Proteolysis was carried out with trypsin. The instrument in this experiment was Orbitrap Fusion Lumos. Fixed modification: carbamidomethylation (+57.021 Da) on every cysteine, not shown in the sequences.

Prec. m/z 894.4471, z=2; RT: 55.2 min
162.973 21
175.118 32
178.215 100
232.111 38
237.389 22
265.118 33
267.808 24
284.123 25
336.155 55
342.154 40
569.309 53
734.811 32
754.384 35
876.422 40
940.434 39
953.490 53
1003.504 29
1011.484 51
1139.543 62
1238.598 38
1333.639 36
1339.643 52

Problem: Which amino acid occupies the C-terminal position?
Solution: R = arginine.

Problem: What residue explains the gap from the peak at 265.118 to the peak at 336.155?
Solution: Subtraction gives 71.037, which matches the residue mass of alanine (A) (71.037).

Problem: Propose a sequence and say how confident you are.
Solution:
1) TYALTVQAADNAPPAER | 99%

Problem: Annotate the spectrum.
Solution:
y1: 175.118
b2: 265.118
b3: 336.155
y5: 569.309
y7: 754.384
y10: 1011.484
y11: 1139.543
y12: 1238.598

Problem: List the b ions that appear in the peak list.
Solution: b2 and b3.

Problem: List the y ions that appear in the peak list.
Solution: y1, y5, y7, y10, y11 and y12.